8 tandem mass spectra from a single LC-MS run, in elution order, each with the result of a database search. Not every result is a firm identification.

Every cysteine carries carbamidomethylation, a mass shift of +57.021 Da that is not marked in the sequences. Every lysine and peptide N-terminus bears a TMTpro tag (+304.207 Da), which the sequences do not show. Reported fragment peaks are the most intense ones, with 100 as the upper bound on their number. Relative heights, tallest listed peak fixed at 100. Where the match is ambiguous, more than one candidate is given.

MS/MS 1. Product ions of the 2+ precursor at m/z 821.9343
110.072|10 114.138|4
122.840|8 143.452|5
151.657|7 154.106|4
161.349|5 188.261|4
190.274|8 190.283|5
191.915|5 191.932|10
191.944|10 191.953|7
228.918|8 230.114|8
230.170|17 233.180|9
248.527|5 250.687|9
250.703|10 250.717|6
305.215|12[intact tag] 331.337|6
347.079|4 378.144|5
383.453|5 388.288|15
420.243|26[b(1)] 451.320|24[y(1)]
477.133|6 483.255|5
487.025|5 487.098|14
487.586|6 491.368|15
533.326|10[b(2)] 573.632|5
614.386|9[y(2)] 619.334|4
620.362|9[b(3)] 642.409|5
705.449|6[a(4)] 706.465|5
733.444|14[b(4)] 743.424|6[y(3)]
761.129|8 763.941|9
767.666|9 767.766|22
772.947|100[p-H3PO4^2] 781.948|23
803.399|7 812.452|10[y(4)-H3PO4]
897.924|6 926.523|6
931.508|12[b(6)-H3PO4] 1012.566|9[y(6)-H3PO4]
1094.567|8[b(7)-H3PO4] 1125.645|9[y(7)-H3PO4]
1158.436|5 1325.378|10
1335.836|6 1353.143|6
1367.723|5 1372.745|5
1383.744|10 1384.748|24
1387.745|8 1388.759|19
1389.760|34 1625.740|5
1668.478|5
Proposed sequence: DISLS(+79.97)EYK 0.99
Calculated mass: 1641.8512 Da
Explained intensity: 34%
From protein: Peroxiredoxin-1 (Prdx1, P35700)

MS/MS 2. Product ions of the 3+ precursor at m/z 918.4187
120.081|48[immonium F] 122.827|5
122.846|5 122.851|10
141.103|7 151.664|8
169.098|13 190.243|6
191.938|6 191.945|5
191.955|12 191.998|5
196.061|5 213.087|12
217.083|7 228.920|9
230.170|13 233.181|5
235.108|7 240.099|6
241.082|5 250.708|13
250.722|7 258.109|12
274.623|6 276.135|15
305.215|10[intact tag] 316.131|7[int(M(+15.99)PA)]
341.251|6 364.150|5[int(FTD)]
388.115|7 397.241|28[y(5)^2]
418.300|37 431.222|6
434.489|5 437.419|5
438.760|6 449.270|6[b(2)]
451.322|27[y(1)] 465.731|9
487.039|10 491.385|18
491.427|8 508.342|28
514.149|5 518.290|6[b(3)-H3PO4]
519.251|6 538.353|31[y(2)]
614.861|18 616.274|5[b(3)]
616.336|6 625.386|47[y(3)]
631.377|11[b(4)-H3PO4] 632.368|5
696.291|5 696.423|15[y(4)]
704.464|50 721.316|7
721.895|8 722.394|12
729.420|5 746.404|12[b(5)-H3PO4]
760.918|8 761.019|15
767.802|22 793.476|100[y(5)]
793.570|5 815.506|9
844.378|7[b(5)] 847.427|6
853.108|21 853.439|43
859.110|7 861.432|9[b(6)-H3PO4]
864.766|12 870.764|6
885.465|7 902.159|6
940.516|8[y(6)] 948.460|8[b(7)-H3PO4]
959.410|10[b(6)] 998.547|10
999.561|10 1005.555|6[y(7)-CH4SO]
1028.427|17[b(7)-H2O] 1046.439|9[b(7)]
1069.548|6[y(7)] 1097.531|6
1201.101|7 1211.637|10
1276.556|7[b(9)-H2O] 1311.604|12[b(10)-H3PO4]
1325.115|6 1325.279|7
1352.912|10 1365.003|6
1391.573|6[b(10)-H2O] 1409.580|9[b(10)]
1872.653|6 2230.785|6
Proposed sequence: SGS(+79.97)IDDSFTDFQEM(+15.99)PASSK 0.95
Calculated mass: 2752.2436 Da
Explained intensity: 39%
From protein: Synergin gamma (Synrg, Q5SV85)

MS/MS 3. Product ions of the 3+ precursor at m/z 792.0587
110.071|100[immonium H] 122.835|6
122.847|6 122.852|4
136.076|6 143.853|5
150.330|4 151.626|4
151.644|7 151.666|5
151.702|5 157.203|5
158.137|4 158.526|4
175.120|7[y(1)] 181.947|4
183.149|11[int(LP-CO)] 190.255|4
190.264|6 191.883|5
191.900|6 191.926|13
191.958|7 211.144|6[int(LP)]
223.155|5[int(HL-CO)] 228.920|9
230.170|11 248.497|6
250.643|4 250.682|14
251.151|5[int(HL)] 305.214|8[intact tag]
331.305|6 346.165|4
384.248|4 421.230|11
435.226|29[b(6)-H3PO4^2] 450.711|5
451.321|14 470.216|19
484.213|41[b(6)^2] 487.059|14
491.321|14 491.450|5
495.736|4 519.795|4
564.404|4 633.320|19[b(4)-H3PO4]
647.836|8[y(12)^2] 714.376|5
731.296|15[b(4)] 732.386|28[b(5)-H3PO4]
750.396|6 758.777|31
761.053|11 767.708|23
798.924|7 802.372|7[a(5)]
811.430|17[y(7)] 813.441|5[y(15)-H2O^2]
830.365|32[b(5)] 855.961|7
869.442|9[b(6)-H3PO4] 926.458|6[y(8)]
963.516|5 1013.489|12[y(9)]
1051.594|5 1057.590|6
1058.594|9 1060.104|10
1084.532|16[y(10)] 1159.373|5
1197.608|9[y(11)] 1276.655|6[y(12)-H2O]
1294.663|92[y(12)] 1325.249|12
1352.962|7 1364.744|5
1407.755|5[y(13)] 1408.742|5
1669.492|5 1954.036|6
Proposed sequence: S(+79.97)SGDVHLPIASDVSTFTTR 0.60 / SS(+79.97)GDVHLPIASDVSTFTTR 0.35
Too few site-determining ions to place the modification firmly.
From protein: Phosphatidylinositol-binding clathrin assembly protein (Picalm, Q7M6Y3)

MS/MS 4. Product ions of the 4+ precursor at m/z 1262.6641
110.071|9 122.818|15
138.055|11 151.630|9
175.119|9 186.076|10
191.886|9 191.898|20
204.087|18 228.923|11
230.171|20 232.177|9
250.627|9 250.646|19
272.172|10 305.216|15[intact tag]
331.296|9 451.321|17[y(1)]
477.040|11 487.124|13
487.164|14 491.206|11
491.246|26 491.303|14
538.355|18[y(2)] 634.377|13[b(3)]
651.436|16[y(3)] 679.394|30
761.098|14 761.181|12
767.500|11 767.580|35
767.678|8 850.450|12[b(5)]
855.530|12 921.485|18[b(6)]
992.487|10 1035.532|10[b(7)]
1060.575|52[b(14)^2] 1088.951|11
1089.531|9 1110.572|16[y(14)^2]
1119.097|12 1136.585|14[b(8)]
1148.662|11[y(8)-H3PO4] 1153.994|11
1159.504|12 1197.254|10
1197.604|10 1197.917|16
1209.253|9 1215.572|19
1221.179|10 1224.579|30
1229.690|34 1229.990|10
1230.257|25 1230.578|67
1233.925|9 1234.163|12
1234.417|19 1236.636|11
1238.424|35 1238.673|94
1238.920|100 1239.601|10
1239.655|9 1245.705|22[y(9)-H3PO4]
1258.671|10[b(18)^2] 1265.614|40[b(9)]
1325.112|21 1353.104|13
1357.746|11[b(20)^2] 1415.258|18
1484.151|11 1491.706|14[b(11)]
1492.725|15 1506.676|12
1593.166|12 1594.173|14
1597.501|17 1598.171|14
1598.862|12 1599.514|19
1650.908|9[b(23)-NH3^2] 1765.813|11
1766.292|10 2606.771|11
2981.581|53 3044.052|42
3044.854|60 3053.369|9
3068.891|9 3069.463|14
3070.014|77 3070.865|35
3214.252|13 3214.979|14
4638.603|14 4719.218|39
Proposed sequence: TEVSEANTEPEPVKPEGLVVNGKEEEPS(+79.97)VEEALSK 0.90
Calculated mass: 5046.6320 Da
Explained intensity: 17%
From protein: Beta-adducin (Add2, Q9QYB8)

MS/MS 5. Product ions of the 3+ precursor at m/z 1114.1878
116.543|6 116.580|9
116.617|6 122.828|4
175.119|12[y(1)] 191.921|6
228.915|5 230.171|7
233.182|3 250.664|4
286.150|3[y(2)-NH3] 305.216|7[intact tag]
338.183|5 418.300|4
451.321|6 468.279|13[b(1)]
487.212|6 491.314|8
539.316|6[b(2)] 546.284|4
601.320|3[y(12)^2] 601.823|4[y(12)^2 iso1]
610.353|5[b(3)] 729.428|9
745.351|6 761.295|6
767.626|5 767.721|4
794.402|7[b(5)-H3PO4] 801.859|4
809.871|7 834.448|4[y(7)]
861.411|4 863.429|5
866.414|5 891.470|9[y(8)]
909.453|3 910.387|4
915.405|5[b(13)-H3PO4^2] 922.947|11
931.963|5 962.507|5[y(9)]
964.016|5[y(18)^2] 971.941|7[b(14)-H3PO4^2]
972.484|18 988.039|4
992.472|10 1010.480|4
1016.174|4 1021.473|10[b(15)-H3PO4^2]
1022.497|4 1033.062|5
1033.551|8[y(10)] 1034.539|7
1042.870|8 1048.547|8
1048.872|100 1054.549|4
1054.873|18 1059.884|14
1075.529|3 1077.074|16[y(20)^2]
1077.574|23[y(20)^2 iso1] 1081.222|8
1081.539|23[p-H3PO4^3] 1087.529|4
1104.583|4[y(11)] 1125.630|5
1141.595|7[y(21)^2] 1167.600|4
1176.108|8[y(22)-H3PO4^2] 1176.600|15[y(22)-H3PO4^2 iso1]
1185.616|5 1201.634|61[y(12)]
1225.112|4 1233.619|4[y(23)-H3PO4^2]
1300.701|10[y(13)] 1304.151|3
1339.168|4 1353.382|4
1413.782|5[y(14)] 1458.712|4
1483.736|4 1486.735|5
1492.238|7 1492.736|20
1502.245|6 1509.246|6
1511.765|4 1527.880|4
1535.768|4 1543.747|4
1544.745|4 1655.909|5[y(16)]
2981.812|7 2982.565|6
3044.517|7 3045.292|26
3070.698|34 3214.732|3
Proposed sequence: YAAS(+79.97)DS(+79.97)EPERDELLVPAAAGPYATVQR 0.99
Calculated mass: 3339.5386 Da
Explained intensity: 34%
From protein: Caskin-1 (Caskin1, Q6P9K8)

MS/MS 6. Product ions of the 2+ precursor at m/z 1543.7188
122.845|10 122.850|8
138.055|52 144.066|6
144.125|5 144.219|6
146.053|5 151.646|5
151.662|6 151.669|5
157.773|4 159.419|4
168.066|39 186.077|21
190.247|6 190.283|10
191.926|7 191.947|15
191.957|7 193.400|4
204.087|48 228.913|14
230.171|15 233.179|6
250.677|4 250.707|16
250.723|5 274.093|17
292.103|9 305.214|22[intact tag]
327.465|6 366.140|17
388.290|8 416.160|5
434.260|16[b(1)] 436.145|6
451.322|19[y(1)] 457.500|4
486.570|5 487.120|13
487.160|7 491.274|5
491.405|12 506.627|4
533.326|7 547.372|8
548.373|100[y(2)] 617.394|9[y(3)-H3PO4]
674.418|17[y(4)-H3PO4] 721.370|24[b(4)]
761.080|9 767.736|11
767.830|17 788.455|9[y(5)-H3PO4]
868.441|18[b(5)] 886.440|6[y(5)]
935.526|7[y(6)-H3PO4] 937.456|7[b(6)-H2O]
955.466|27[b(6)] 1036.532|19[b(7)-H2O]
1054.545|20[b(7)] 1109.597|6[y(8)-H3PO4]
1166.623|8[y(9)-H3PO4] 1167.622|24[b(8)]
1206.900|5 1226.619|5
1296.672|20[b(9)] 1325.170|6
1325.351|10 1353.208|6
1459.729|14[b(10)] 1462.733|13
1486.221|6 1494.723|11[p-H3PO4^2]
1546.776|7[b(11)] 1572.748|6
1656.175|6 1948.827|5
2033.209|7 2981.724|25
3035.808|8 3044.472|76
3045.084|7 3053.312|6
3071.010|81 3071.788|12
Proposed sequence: ESAEFSVLEYSEM(+15.99)GSSFNGS(+79.97)PK 0.99
Calculated mass: 3085.4125 Da
Explained intensity: 34%
From protein: Reticulon-4 (Rtn4, Q99P72)

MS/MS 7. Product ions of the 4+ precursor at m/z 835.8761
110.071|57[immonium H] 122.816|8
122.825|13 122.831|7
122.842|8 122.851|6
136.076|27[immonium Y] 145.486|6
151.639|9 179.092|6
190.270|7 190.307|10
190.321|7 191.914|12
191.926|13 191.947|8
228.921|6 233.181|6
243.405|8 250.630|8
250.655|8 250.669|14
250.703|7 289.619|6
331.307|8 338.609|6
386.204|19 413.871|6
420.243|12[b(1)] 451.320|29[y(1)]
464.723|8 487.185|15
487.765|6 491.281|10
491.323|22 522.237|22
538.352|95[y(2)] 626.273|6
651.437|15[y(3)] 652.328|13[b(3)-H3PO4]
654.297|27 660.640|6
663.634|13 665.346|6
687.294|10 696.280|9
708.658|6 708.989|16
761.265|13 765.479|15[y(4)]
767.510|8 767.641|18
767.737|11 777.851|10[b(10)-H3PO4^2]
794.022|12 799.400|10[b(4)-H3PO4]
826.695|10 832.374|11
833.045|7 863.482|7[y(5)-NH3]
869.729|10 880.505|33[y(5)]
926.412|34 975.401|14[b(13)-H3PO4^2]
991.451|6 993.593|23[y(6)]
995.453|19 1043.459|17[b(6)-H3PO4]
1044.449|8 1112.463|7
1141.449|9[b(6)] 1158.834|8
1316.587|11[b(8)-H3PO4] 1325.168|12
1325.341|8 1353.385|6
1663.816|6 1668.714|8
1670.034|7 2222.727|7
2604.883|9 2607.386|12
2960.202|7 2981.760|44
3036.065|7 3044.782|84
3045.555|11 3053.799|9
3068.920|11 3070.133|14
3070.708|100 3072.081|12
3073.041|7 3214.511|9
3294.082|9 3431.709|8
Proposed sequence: DYS(+79.97)FEDLCHTIS(+79.97)DHYLDNLSK 0.85 / DYS(+79.97)FEDLCHT(+79.97)ISDHYLDNLSK 0.10
Too few site-determining ions to place the modification firmly.
Calculated mass: 3339.4693 Da
Explained intensity: 29%
From protein: Ankyrin repeat and sterile alpha motif domain-containing protein 1B (Anks1b, Q8BIZ1)

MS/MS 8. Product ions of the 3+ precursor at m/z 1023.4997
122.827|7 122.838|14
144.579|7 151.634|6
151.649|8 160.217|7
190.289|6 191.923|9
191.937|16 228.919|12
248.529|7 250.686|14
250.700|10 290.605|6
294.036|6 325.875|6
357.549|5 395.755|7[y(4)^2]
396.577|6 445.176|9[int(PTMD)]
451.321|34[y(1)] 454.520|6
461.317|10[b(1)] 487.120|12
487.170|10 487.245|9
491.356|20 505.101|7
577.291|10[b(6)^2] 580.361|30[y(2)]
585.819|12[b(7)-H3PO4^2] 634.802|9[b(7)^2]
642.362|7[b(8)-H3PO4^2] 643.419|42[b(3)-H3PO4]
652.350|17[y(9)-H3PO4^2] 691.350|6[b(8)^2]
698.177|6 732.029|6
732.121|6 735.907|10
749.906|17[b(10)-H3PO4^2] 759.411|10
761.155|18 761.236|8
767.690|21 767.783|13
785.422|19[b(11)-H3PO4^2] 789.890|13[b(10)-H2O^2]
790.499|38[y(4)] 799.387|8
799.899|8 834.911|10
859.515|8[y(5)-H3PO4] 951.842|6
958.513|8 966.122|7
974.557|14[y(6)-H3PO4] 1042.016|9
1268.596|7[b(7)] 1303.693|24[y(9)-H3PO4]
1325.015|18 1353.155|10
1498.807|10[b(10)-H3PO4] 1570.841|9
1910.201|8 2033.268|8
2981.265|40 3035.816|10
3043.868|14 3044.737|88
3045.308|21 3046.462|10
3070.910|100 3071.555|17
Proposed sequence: RLS(+79.97)PWEDLSQAPTMDS(+79.97)PLEK 0.98
Calculated mass: 3067.4624 Da
Explained intensity: 32%
From protein: Phospholipid phosphatase-related protein type 2 (Plppr2, Q8VCY8)

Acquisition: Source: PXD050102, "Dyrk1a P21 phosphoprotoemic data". The sample was prepared from Mus musculus. Conditions of this sample: material: whole brain; time: postnatal day 21; extract: phosphopeptide immunoaffinity enrichment. Proteolysis: trypsin. Spectra were acquired by HCD fragmentation; the instrument was Orbitrap Fusion.